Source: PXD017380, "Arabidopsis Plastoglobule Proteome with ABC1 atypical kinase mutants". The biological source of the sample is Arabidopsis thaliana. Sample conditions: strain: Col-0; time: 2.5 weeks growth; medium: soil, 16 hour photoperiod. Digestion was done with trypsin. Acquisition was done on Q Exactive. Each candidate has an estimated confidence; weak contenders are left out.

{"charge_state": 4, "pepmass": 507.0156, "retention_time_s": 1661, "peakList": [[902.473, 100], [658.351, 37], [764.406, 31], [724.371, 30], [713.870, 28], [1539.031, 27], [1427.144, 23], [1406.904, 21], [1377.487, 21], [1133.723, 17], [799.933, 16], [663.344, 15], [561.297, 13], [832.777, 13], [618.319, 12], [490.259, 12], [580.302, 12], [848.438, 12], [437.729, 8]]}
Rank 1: LDTPATASTHKPFPAEVSR
Est. probability: 90%
Other possibilities: none
Molecular formula: C89H141N25O29; Theoretical neutral mass: 2024.0327 Da; Error: +0.3 ppm
Fragment assignments: y8 (902.473); y6 (658.351); y14^2 (764.406); b14-NH3^2 (724.371); y13^2 (713.870); y15^2 (799.933); y5 (561.297); y4 (490.259); y16^2 (848.438)